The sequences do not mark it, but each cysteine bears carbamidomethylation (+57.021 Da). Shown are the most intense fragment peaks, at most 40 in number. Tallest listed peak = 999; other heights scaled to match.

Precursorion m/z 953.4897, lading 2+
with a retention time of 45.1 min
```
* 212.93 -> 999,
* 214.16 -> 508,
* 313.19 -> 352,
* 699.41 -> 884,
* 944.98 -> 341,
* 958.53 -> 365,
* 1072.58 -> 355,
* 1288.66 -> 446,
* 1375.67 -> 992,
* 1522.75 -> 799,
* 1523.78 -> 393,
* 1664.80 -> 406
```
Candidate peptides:
#1 QIAAFSSENTSAPSAVAVR (90%)
Modifications: none
Monoisotopic mass: 1904.9592 Da
Precursor error: +3.0 ppm
Matched intensity: 80%
Organism: Brucella abortus
Precursor neutral mass: 1904.965 Da
Peaks accounted for: 214.16: a2, 313.19: b3, 699.41: y7, 944.98: parent-NH3++, 958.53: y10, 1072.58: y11, 1288.66: y13, 1375.67: y14, 1522.75: y15, 1664.80: y17

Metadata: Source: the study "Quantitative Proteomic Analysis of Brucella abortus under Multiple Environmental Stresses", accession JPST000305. Taxon: Brucella abortus. Conditions of this sample: strain: 104-M; material: cells. Digestion protease: trypsin. The instrument was Q Exactive.